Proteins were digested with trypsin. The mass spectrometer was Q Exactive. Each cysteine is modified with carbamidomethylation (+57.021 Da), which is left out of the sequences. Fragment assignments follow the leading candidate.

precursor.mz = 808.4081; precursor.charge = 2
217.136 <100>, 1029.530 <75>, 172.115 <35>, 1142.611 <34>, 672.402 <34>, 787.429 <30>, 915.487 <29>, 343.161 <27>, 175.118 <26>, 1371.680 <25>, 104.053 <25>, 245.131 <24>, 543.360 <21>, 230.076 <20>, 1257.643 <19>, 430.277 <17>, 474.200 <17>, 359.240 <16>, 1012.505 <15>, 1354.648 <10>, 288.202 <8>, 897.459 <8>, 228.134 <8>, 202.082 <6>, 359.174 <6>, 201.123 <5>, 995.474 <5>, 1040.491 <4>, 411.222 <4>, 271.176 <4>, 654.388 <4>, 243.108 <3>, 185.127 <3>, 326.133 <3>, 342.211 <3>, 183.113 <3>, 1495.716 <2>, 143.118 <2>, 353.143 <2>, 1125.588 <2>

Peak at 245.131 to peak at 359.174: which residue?
Taking the difference yields 114.043, in agreement with asparagine (N), residue mass 114.043.

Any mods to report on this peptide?
No.

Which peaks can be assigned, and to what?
{"y1+ +R": 175.118, "y2+ +I": 288.202, "y3+ +A": 359.240, "y4+ +A": 430.277, "y5+ +L": 543.360, "y6+ +E": 672.402, "y7+ +D": 787.429, "y8+ +Q": 915.487, "y9+ +N": 1029.530, "y10+ +L": 1142.611, "y11+ +D": 1257.643, "y12+ +N": 1371.680, "b2+ +MI": 245.131, "b3+ +N": 359.174, "b4+ +D": 474.200, "y2-NH3+": 271.176, "y3-NH3+": 342.211, "y6-H2O+": 654.388, "y9-NH3+": 1012.505, "y10-NH3+": 1125.588, "y12-NH3+": 1354.648, "a2+": 217.136, "internal LA": 185.127, "internal ND-CO": 202.082, "internal IN": 228.134, "internal ND": 230.076, "internal NQ": 243.108, "internal IND": 343.161, "imm(M)": 104.053}

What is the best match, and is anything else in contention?
MINDLNQDELAAIR - very high

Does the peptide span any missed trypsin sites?
None.